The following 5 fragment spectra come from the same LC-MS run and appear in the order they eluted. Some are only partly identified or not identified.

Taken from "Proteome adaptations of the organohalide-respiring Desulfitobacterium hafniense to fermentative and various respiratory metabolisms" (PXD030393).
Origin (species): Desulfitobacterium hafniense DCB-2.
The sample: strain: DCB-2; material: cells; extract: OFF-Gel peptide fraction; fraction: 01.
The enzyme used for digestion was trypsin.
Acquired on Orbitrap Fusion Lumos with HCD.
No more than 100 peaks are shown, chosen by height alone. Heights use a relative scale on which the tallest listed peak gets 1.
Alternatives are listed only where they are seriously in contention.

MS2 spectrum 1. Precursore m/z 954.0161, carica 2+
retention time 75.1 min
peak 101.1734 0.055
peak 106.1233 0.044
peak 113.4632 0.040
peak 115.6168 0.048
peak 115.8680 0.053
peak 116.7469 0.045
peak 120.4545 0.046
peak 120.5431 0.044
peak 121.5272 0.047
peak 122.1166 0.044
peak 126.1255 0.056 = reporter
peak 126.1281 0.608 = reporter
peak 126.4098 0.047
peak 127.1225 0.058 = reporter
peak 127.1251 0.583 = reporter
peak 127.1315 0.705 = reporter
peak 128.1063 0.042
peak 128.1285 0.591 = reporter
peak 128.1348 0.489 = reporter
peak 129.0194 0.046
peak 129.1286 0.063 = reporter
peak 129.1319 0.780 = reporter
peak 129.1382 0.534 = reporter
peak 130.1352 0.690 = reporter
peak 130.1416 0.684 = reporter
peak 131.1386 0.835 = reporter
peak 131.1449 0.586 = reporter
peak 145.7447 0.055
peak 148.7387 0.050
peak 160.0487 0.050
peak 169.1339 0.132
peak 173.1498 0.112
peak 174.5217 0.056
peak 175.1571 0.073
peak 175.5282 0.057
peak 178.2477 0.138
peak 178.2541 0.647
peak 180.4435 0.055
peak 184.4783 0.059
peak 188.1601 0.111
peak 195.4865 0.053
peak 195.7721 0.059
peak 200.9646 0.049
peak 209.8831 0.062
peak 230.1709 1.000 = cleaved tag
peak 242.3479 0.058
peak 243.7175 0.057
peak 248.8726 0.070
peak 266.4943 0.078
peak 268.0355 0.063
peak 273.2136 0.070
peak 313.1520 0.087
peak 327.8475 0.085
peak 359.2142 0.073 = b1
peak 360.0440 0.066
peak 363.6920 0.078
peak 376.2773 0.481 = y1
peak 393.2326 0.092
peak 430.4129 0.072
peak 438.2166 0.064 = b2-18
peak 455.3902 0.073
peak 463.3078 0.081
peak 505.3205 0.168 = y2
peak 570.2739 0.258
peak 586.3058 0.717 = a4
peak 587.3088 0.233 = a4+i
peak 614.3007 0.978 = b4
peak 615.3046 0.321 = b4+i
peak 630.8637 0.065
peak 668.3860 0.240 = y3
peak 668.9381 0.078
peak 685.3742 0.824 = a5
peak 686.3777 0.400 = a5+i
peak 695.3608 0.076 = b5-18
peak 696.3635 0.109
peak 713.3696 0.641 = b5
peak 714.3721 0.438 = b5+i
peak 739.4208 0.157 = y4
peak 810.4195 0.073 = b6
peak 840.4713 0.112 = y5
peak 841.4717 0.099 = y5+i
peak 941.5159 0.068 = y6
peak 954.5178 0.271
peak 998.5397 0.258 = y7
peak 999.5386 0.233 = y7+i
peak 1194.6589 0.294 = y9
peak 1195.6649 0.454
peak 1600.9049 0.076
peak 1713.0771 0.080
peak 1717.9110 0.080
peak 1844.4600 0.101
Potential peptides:
1. [+229.1629]-ED[-18.0106]GTVPVGTTAYEK[+229.1629], probability 0.60
2. [+229.1629]-EDGT[-18.0106]VPVGTTAYEK[+229.1629], probability 0.30
Protein: Pyruvate:ferredoxin oxidoreductase (Dhaf_0054, B8FY18) | Position in protein: 663-676 | Protein's organism: Desulfitobacterium hafniense

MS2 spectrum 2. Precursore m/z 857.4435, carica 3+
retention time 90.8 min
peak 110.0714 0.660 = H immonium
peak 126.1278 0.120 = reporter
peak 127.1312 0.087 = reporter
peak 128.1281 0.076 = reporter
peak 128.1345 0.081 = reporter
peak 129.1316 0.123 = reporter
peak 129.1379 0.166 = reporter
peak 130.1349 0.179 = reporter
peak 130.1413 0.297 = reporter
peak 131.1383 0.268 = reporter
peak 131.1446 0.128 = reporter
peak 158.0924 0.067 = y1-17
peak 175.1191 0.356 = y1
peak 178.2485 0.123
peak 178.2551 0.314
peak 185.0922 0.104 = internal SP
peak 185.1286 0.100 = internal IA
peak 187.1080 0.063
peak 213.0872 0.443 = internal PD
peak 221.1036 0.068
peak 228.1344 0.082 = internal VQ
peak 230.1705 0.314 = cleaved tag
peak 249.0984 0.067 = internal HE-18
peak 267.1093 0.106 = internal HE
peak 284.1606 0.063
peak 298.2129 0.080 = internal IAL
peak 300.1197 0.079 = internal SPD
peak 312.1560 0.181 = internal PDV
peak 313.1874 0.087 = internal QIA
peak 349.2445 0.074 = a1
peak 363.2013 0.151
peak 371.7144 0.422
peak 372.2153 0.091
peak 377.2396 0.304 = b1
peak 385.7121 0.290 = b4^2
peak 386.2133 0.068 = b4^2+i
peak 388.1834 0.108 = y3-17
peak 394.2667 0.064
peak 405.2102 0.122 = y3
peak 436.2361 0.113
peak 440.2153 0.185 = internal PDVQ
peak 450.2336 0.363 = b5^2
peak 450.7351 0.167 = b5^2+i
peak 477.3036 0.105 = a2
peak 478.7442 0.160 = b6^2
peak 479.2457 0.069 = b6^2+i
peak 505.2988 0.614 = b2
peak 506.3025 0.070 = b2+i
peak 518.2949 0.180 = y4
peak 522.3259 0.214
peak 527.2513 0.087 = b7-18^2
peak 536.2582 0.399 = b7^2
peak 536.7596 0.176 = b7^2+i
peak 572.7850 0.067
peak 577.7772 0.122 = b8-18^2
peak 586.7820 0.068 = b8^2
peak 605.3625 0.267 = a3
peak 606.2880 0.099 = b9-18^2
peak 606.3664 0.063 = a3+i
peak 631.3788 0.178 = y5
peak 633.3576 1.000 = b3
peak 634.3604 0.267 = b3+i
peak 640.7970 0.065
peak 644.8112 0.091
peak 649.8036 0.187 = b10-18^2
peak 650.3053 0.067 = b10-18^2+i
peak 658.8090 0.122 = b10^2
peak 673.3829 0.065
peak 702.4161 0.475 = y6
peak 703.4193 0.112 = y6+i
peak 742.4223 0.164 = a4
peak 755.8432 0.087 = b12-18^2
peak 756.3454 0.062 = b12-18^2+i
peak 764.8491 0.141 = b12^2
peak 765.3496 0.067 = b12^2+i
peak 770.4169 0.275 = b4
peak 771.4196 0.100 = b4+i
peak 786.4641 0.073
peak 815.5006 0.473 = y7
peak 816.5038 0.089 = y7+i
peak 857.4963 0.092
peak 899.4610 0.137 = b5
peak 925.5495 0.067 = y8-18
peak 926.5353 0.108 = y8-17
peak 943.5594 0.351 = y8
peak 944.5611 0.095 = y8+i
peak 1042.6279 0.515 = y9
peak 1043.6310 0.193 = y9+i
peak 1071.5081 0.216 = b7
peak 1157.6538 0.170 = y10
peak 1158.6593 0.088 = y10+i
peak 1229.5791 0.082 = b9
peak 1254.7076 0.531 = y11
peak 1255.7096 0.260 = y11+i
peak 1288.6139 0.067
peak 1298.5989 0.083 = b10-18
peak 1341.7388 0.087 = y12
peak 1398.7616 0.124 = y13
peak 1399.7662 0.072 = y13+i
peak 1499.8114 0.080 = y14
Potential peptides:
1. [+229.1629]-FQQHEGDTGSPDVQIALLTER, probability 0.75

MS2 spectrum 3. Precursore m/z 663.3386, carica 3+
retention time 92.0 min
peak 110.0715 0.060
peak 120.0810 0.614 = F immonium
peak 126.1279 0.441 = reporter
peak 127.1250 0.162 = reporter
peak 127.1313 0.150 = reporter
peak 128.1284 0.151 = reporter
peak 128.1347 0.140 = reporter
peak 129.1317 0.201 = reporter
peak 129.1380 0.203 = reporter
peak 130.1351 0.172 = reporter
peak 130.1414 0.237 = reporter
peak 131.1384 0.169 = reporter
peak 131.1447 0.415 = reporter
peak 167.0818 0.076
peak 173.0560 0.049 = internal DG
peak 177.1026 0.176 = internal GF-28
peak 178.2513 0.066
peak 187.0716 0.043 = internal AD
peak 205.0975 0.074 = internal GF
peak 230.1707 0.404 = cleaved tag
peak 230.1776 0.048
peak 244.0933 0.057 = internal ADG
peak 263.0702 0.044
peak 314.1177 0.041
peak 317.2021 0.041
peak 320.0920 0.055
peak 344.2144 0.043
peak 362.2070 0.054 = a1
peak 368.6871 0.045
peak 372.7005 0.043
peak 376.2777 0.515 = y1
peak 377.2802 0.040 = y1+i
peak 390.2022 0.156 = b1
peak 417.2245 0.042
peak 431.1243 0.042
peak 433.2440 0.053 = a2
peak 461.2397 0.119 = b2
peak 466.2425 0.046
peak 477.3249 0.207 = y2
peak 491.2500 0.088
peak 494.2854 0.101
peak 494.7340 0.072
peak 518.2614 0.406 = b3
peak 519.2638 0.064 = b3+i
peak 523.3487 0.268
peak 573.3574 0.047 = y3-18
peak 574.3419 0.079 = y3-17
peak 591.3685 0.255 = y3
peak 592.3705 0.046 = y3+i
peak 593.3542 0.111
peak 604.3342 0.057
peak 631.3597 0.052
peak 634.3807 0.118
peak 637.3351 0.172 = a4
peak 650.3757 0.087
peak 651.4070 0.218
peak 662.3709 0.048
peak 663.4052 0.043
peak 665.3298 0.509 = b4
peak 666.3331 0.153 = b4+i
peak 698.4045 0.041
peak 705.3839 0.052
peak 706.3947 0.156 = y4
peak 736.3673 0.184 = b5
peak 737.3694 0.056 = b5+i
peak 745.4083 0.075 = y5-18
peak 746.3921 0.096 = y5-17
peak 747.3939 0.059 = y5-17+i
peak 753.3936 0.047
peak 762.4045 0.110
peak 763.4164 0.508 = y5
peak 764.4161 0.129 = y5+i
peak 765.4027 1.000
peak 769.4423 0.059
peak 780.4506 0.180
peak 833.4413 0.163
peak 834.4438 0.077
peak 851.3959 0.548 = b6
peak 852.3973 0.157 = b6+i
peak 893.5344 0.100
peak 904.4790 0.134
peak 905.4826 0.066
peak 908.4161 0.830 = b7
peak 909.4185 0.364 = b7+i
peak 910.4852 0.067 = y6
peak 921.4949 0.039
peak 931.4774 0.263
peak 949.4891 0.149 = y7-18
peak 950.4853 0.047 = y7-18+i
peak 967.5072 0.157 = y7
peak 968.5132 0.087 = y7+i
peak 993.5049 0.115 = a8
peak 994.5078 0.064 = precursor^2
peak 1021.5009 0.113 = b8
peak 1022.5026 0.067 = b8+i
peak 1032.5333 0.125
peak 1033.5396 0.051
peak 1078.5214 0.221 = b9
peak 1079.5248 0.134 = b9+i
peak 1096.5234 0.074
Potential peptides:
1. [+229.1629]-C[+57.0215]AGFADGLGFGDNTK[+229.1629], probability 0.99
PTMs: a TMT 6/10/11-plex tag on the N-terminus, carbamidomethylation on C1 and a TMT 6/10/11-plex tag on K15 | Theoretical neutral mass: 1986.9875 Da | Explained intensity: 71% | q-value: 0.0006 | Protein: Glycerol-3-phosphate dehydrogenase [NAD(P)+] (gpsA, Q24VA4) | Position in protein: 194-208 | Protein's organism: Desulfitobacterium hafniense | Peptide ends: one end was not made by the enzyme

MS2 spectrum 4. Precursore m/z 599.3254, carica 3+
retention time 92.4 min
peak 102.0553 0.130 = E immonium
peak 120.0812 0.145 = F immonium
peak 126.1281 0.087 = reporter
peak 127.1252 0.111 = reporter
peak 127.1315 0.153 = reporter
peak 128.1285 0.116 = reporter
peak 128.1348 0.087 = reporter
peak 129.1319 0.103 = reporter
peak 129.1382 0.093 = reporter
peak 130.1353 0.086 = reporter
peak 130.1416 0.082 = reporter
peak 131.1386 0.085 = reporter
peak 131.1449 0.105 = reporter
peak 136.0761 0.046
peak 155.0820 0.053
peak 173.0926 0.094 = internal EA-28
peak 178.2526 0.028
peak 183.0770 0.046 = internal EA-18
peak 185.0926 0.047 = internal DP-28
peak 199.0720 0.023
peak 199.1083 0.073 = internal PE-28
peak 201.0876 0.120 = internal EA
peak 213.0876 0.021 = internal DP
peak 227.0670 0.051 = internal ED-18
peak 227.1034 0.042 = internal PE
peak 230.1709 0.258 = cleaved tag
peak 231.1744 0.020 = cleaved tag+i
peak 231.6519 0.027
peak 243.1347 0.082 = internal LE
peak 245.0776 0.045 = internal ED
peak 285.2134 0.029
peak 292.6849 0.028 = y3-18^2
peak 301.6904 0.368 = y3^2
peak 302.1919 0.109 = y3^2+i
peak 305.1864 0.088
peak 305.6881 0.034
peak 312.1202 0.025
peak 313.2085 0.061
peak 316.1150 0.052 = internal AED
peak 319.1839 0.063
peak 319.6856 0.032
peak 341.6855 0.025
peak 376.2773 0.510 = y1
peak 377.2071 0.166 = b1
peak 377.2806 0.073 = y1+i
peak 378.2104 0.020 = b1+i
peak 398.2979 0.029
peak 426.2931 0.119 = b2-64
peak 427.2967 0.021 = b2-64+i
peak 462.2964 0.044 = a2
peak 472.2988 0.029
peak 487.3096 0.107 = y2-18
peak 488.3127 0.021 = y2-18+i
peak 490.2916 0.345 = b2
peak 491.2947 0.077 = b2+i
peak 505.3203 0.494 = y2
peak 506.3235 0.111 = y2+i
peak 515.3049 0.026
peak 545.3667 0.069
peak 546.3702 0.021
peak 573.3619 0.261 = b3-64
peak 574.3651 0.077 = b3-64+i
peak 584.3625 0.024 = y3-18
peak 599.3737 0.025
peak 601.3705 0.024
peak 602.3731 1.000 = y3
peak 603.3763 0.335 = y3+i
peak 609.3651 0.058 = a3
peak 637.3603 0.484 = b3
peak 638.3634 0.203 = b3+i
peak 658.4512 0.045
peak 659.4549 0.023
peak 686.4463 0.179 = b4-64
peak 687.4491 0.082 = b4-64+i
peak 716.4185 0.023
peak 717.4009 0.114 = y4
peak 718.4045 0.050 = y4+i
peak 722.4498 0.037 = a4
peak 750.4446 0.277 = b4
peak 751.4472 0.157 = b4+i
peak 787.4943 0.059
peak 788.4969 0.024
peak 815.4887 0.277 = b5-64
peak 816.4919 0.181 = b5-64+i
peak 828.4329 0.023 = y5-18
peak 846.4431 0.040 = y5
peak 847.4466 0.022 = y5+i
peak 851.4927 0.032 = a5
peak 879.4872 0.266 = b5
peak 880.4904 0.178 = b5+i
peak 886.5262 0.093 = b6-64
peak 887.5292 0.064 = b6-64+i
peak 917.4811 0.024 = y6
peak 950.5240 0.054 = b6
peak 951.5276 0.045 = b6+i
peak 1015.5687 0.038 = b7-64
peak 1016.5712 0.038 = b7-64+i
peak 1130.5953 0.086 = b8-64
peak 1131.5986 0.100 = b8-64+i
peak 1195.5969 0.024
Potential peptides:
1. [+229.1629]-M[+15.9949]LFLEAEDPEK[+229.1629], probability 0.99
PTMs: a TMT 6/10/11-plex tag on the N-terminus, oxidation on M1 and a TMT 6/10/11-plex tag on K11 | Theoretical neutral mass: 1794.9479 Da | Explained intensity: 91% | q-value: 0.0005 | Protein: ATP-dependent Clp protease proteolytic subunit 2 (clpP2, Q24S49) | Position in protein: 49-59 | Protein's organism: Desulfitobacterium hafniense | Peptide ends: one end was not made by the enzyme

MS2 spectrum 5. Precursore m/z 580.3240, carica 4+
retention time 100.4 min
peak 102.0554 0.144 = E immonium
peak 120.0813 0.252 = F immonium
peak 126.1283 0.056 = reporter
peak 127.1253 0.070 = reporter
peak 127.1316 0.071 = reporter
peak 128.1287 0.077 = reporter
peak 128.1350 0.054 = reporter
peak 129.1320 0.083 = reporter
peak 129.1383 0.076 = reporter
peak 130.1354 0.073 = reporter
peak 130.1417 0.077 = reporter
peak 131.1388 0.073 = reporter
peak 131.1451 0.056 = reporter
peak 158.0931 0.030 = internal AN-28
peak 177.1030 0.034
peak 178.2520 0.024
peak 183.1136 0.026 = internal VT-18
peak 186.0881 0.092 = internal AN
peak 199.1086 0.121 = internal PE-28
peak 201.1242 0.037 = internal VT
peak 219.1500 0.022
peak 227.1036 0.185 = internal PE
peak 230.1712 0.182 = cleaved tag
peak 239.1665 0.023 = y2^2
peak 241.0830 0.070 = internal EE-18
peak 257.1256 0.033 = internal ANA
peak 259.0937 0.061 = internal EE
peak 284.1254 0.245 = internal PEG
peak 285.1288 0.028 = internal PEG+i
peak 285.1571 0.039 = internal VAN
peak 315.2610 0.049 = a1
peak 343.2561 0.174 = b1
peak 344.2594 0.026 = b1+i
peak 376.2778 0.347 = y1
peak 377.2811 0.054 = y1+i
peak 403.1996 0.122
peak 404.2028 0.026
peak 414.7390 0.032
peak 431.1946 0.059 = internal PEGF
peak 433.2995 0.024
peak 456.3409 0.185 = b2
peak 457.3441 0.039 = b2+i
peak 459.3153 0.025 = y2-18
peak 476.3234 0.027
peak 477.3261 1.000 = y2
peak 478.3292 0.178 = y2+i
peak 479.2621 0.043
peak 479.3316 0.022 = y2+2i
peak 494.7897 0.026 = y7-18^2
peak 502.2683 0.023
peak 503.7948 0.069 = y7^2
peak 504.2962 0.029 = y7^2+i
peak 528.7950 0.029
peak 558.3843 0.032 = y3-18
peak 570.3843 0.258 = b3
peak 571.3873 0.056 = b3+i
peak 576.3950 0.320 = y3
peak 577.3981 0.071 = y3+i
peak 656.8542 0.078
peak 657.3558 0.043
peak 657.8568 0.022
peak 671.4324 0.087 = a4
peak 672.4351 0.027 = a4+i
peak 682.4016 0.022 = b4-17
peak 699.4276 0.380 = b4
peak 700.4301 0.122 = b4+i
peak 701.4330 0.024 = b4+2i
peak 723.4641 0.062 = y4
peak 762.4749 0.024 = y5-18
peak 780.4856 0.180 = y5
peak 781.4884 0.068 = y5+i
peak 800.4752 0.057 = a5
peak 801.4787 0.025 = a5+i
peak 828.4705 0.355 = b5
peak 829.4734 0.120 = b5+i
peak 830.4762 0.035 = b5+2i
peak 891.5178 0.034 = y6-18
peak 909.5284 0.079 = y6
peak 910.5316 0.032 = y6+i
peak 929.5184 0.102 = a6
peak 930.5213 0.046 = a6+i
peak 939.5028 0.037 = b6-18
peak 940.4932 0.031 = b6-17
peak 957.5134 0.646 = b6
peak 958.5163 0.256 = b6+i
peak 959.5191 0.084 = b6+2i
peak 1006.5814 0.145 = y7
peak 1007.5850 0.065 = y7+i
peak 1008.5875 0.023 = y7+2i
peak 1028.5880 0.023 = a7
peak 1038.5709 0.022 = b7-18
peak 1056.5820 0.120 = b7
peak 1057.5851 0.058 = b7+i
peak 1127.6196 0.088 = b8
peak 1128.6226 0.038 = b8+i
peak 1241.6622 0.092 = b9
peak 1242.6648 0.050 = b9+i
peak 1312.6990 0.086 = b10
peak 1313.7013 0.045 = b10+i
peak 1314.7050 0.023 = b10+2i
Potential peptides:
1. [+229.1629]-LLNEEEVANAPEGFVTK[+229.1629], probability 0.99
PTMs: a TMT 6/10/11-plex tag on the N-terminus and a TMT 6/10/11-plex tag on K17 | Theoretical neutral mass: 2317.2571 Da | Explained intensity: 94% | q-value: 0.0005 | Protein: Pyruvate:ferredoxin oxidoreductase (Dhaf_0054, B8FY18) | Position in protein: 710-726 | Protein's organism: Desulfitobacterium hafniense | Peptide ends: one end was not made by the enzyme